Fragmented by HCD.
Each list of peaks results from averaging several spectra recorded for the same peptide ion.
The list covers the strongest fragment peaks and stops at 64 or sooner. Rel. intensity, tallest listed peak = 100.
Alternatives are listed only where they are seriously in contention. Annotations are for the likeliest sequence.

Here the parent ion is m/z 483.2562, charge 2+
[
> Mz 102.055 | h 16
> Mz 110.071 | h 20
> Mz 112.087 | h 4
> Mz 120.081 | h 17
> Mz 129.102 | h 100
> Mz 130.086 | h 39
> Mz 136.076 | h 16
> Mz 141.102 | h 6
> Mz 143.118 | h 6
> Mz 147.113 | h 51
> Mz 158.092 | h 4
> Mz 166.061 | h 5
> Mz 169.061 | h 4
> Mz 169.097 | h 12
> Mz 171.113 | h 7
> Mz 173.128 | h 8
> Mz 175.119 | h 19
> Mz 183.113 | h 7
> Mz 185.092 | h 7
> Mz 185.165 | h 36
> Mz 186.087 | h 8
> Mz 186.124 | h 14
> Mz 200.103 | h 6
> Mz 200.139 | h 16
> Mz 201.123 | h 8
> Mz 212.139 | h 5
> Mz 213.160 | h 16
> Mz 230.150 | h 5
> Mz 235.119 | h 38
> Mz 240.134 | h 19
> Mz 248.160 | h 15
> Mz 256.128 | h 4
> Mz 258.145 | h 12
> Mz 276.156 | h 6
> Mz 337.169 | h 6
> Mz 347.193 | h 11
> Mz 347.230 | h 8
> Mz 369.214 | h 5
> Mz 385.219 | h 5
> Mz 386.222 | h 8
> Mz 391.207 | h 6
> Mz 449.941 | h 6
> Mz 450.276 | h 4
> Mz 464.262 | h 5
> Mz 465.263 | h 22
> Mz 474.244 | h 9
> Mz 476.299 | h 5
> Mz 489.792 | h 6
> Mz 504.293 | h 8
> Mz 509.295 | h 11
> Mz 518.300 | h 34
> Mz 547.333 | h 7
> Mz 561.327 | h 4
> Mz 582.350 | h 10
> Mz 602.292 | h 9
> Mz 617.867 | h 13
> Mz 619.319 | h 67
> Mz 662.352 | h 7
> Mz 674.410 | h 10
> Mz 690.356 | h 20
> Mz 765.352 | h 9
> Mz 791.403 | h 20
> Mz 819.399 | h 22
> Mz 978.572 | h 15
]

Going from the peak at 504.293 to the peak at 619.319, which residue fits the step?
The residue matching the gap of 115.026 is aspartate (D), residue mass 115.027.

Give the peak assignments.
102.055 = immonium E, 112.087 = immonium R-17, 129.102 = y1-18, 130.086 = y1-17, 136.076 = immonium Y, 147.113 = y1, 258.145 = y2-18, 276.156 = y2, 337.169 = b6-17^2, 347.193 = y3, 391.207 = b3, 476.299 = a4, 504.293 = b4, 602.292 = b5-17, 619.319 = b5, 690.356 = b6, 791.403 = a7, 819.399 = b7

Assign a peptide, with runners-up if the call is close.
1) RYAIDAEK [99%]

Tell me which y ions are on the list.
y1, y2 and y3.

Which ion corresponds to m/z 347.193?
The peak at m/z 347.193 belongs to y3, i.e. the last 3 residues (AEK), charge 1+.